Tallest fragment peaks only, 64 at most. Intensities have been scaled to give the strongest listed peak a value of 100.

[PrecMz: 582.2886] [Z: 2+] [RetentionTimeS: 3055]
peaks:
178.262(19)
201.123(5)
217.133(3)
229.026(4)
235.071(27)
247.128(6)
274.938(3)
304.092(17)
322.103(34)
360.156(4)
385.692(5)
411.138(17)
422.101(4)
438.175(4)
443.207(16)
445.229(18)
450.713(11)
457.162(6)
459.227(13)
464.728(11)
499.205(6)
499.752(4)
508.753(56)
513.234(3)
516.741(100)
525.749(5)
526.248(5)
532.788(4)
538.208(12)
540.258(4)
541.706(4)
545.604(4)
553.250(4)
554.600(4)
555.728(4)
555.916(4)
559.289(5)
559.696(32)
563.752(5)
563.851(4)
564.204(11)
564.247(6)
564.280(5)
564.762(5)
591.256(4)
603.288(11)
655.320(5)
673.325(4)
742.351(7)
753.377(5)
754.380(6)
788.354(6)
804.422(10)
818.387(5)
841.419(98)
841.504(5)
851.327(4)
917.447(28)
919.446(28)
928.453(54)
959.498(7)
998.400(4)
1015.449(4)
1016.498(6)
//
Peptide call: FPDSRTNVDL (0.99)
Chemical formula: C50H78N14O18 | Monoisotopic mass: 1162.5619 Da | Protein match: Condensin-2 complex subunit H2 (NCAPH2, Q6IBW4) | Protein positions: 124-133 | Species: Homo sapiens | Neutral mass: 1162.563 Da | Residues the ladder does not order: S4-R5, T6-N7
Explained peaks: a2 = 217.133 | y2 = 247.128 | b3 = 360.156 | b8-NH3++ = 450.713 | b8++ = 459.227 | y9-H2O++ = 499.752 | y9++ = 508.753 | b9++ = 516.741 | b5 = 603.288 | y7 = 804.422 | b7 = 818.387 | b8 = 917.447 | y8 = 919.446 | b9-NH3 = 1015.449 | y9 = 1016.498

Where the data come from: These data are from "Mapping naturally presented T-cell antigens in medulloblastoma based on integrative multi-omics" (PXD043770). Species: Homo sapiens. No protease digestion was performed before the peptides were measured. Fragmentation was carried out by CID, with Orbitrap Fusion Lumos as the instrument.